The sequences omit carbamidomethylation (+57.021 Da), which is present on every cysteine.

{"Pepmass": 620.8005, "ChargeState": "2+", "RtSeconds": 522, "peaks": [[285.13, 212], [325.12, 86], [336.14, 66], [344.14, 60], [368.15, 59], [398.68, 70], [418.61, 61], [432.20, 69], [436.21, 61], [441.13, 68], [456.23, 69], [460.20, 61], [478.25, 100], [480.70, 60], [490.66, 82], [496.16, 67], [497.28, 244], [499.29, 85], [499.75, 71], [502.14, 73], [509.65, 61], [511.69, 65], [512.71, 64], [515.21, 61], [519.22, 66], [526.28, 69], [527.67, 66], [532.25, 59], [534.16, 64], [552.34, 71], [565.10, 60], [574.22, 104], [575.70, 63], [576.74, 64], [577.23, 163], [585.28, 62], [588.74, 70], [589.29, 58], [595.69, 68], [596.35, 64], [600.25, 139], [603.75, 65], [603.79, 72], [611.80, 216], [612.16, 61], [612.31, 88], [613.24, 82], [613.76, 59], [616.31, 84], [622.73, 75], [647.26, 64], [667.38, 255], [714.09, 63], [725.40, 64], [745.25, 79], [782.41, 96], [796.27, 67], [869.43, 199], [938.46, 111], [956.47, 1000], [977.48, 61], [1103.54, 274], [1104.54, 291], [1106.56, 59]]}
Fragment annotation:
285.13 b(2)
497.28 y(4)
574.22 b(5)
596.35 y(5)
611.80 prec-H2O++
667.38 y(6)
782.41 y(7)
869.43 y(8)
938.46 y(9)-H2O
956.47 y(9)
1103.54 y(10)
1104.54 y(10) M+1
Peptide call: HFSSDAVPQPR
Match confidence: 99%
Modified residues: none
Monoisotopic mass: 1239.5996 Da
Backbone bonds with an ion: 7 of 10
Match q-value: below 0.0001
Measured neutral mass: 1239.586 Da

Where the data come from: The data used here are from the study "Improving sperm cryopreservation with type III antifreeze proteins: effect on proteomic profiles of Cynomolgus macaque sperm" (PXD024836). Enzyme: trypsin. Data acquired on timsTOF Pro.